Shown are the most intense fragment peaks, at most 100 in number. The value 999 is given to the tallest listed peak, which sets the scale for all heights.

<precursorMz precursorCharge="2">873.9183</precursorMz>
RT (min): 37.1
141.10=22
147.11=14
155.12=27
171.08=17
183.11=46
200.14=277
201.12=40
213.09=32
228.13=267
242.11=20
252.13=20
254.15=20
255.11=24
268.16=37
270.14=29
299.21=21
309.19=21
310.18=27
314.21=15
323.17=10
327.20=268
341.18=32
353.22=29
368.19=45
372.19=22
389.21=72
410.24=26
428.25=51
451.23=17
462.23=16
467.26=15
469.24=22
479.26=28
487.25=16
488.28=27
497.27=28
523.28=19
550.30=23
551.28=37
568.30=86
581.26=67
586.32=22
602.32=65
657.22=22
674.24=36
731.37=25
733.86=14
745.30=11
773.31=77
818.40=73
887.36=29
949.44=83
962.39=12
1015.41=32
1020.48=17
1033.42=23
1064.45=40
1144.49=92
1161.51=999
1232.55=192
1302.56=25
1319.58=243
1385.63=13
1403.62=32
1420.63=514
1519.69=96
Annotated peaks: y10 (1161.51), y13 (1420.63), a2 (200.14), b3 (327.20), b2 (228.13), y12 (1319.58), y11 (1232.55), y14 (1519.69), y10-NH3 (1144.49), b6-H2O (568.30), y8 (949.44), y7 (818.40), y3 (389.21), y10(2+) (581.26), y5 (602.32), b4 (428.25), internal VT-H2O (183.11), internal VT (201.12), y9 (1064.45), internal PDMSEN (674.24), internal PD (213.09), y13-NH3 (1403.62), b5-H2O (497.27), y4 (488.28), b3-NH3 (310.18), b4-H2O (410.24), y12-NH3 (1302.56), y6 (731.37), b6 (586.32), y3-NH3 (372.19), a3 (299.21), b3-H2O (309.19), internal LVT (314.21), y1 (147.11)
Sequence: NLVTSAPDMSENVNQK (confidence 99%)
Modifications: none | Monoisotopic mass: 1745.8254 Da | Explained intensity: 84% | Cleavages seen: 13 of 15 | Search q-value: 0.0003 | Precursor neutral mass: 1745.822 Da | Residues the ladder does not order: N1-L2, N14-Q15

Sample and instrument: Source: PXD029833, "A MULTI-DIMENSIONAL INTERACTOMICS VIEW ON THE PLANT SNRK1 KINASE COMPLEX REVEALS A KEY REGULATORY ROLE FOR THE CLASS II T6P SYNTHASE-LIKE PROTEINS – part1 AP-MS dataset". Biological source: Arabidopsis thaliana. The protease here was trypsin.